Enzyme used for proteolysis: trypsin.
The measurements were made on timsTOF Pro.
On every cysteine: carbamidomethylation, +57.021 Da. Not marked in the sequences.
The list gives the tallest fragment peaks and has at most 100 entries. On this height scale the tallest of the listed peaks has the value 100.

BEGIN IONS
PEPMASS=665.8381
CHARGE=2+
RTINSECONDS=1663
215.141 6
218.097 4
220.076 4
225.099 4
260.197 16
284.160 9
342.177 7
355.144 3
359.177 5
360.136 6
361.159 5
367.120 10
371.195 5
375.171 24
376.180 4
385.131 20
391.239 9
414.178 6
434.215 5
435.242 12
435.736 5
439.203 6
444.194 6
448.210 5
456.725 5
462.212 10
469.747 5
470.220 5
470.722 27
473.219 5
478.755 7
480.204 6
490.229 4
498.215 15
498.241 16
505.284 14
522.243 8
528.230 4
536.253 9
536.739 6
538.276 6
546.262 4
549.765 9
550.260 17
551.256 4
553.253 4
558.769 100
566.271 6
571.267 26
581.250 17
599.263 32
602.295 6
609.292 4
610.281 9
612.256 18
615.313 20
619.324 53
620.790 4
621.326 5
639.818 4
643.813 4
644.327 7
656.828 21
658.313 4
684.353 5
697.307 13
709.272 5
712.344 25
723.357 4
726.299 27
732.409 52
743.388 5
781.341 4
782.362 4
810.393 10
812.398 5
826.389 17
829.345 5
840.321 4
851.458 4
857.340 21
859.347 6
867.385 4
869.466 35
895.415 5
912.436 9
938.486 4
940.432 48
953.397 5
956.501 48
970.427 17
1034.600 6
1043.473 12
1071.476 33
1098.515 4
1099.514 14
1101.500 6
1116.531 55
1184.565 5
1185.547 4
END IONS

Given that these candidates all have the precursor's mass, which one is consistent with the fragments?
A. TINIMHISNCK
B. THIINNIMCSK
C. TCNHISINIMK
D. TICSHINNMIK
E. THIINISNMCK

D. Number of matched b and y ions: 5 for A, 2 for B, 7 for C, 21 for D and 2 for E.

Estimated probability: 99%
Marked peaks: 260.197 y2, 391.239 y3, 505.284 y4, 619.324 y5, 732.409 y6, 869.466 y7, 435.242 y7^2, 956.501 y8, 478.755 y8^2, 1116.531 y9, 558.769 y9^2, 615.313 y10^2, 215.141 b2, 375.171 b3, 599.263 b5, 712.344 b6, 826.389 b7, 940.432 b8, 470.722 b8^2, 1071.476 b9, 1184.565 b10, 602.295 y5-NH3, 938.486 y8-H2O, 469.747 y8-H2O^2, 1098.515 y9-H2O, 1099.514 y9-NH3, 549.765 y9-H2O^2, 550.260 y9-NH3^2, 444.194 b4-H2O, 581.250 b5-H2O, 462.212 b8-NH3^2, 571.267 a5, 684.353 a6, 912.436 a8, 1043.473 a9, 656.828 precursor-H2O^2, 225.099 int(SH), 342.177 int(INN), 359.177 int(NMI), 360.136 int(NNM), 367.120 int(CSH-H2O), 385.131 int(CSH), 473.219 int(INNM), 498.215 int(ICSH)